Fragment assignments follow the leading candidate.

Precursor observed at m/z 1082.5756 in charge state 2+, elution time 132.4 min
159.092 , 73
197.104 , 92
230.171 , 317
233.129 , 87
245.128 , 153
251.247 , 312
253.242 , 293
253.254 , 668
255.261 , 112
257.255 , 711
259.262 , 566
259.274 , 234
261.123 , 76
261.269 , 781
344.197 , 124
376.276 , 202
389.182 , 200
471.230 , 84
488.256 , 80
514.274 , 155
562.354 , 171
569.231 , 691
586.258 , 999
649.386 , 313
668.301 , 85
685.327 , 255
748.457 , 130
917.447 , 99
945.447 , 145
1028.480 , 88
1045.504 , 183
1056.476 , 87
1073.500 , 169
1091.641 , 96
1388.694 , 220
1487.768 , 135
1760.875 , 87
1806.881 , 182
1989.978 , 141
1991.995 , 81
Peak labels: imm. W = 159.092; b2-NH3 = 197.104; intact tag = 230.171; internal PFV = 344.197; y1 = 376.276; internal PYQ = 389.182; b4 = 471.230; y2 = 562.354; b5-NH3 = 569.231; b5 = 586.258; y3 = 649.386; b6-NH3 = 668.301; b6 = 685.327; y4 = 748.457; a8 = 917.447; b8 = 945.447; a9 = 1045.504; b9-NH3 = 1056.476; b9 = 1073.500; y7 = 1091.641
Candidate: RGQEDVPYQPFVVSWK(tmt) (prob. 99%)
Molecular formula: C98[13C]4H151N24[15N]O27
Precursor mass error: +2.3 ppm
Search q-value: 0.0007
Taxon: Mytilus galloprovincialis

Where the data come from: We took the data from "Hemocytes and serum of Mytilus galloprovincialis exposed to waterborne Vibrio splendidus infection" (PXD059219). Sample: Mytilus galloprovincialis. Conditions of this sample: run type: fraction series; material: hemocytes; tmt mix: 5 control and 5 Vibrio splendidus infected pools; fraction: high pH fraction 5. Protease for the digest: trypsin. Instrument for these spectra: LTQ Orbitrap Elite.